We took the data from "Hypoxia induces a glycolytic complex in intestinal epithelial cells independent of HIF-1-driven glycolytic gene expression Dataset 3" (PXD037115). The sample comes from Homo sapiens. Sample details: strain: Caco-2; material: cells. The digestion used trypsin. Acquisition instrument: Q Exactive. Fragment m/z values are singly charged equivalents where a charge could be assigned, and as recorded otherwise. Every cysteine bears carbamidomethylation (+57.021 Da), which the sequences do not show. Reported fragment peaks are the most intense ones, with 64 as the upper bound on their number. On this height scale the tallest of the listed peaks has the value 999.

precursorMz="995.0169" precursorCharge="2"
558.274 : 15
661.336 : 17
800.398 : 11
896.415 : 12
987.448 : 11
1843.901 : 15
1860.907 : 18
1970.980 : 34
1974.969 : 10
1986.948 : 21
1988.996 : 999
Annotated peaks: [(558.274, "b5"), (661.336, "y5"), (800.398, "b7"), (1988.996, "parent")]
First choice: LTVEDLEKERDFYFGK
How sure: tentative, 60%